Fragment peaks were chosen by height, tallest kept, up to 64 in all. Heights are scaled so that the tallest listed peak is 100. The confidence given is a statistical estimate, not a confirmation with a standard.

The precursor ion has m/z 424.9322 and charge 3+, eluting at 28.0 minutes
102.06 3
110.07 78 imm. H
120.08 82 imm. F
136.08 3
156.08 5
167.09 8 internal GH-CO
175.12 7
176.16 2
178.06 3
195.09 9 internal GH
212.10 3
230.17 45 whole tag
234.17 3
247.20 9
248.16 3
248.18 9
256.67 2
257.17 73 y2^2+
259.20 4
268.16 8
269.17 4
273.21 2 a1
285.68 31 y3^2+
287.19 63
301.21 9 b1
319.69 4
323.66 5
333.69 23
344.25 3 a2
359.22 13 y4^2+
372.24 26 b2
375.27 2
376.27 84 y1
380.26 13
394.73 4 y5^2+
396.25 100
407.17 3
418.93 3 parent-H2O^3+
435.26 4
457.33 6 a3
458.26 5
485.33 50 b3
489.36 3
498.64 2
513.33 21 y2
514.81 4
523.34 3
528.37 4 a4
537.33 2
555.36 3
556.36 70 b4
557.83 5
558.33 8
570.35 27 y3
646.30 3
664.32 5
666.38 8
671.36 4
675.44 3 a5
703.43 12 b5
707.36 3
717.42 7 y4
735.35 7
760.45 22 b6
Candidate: [TMT6plex]-AALAFGHK[TMT6plex] (0.99)
PTMs: a TMT 6/10/11-plex tag on the N-terminus and a TMT 6/10/11-plex tag on K8; Calculated monoisotopic mass: 1271.7756 Da; Cleavages seen: 7 of 7; From protein: inorganic diphosphatase (DQK91_20870, A0A6M4XCM7); Protein positions: 2-9

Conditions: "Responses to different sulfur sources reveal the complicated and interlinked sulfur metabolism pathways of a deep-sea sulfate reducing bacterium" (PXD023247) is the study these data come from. Sample organism: Oceanidesulfovibrio marinus. Protein digestion was performed with trypsin. Measured on Q Exactive Plus (HCD).